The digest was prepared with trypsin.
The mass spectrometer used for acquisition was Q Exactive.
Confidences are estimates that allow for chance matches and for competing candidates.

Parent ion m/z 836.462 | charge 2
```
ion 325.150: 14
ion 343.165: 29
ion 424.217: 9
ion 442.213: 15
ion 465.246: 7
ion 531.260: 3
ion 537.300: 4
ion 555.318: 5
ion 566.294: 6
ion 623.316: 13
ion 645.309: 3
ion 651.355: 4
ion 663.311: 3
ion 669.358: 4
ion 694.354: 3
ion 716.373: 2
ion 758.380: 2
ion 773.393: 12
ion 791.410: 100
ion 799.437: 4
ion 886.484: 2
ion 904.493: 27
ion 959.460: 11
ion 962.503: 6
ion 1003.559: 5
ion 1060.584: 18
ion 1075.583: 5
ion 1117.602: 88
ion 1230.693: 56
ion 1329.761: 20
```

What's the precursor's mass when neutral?
By the relation M = (m/z − 1.00728) × 2, M is 1670.909 Da.

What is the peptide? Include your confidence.
ENVVLGGVIPAGTGFNK
Probability correct: 99%
Other possibilities: none in contention

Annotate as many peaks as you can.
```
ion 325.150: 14 b3-18
ion 343.165: 29 b3
ion 424.217: 9 b4-18
ion 442.213: 15 ?
ion 465.246: 7 y4
ion 531.260: 3 int(PAGTGF)
ion 537.300: 4 b5-18
ion 555.318: 5 b5
ion 566.294: 6 y5
ion 623.316: 13 y6
ion 645.309: 3 ?
ion 651.355: 4 b7-18
ion 663.311: 3 ?
ion 669.358: 4 b7
ion 694.354: 3 y7
ion 716.373: 2 ?
ion 758.380: 2 ?
ion 773.393: 12 y8-18
ion 791.410: 100 y8
ion 799.437: 4 ?
ion 886.484: 2 y9-18
ion 904.493: 27 y9
ion 959.460: 11 ?
ion 962.503: 6 ?
ion 1003.559: 5 y10
ion 1060.584: 18 y11
ion 1075.583: 5 ?
ion 1117.602: 88 y12
ion 1230.693: 56 y13
ion 1329.761: 20 y14
```

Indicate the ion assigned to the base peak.
That peak, m/z 791.410, is y8: the last 8 residues (PAGTGFNK), charge 1+.

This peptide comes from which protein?
DNA-directed RNA polymerase subunit beta'' (rpoC2, P56764), residues 1309 to 1325.